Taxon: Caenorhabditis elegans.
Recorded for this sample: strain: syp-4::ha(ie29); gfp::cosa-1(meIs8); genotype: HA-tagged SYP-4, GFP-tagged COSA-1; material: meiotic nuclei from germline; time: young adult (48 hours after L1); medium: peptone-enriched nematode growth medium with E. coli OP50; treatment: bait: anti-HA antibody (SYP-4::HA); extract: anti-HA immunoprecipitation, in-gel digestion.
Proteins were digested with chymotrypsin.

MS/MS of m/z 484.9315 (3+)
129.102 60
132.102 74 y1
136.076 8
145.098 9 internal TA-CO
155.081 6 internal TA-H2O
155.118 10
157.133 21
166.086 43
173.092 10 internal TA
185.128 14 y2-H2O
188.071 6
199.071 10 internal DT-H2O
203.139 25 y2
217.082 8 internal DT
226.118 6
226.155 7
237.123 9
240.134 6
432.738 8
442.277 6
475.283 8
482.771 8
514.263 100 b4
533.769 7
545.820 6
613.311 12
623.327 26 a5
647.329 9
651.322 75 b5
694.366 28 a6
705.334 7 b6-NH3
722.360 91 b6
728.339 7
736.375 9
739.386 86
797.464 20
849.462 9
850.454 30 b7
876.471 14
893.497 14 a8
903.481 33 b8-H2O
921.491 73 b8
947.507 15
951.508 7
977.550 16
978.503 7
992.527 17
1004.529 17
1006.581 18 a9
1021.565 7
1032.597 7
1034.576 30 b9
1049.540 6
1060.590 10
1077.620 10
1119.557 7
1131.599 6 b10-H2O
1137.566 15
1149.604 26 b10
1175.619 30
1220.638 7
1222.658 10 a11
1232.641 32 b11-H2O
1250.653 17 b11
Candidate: RLEDHAKALDTAL, secure
Calculated mass: 1451.7732 Da
Mass error: -0.4 ppm
Explained intensity: 58%
Bonds covered: 9 of 12
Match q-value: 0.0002
Protein's organism: Caenorhabditis elegans
Observed mass: 1451.773 Da
Peptide ends: one end was not made by the enzyme
Stretches of unproven order: R1-D4